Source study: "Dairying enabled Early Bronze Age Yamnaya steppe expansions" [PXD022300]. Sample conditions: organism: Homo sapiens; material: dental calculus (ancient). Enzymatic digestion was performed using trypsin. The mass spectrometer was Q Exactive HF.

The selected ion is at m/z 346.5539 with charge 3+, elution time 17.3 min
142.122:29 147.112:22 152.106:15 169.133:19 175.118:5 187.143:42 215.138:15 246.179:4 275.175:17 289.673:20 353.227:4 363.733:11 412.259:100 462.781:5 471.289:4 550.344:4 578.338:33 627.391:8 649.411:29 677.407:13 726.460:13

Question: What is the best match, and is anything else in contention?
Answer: LTPVRPQVK
Probability correct: 99%

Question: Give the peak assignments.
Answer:
147.11,y1
246.18,y2
471.29,y4
627.39,y5
726.46,y6
363.73,y6²⁺
412.26,y7²⁺
462.78,y8²⁺
215.14,b2
275.18,b5-H2O²⁺
187.14,a2
353.23,internal PVR
578.34,internal PVRPQ
677.41,internal PVRPQV

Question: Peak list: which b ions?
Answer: b2.

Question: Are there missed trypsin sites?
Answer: It has none.

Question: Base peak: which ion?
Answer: m/z 412.259 represents y7²⁺, namely the last 7 residues (PVRPQVK), charge 2+.

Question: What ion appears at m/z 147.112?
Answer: m/z 147.112 is due to y1, that is, the last residue (K), charge 1+.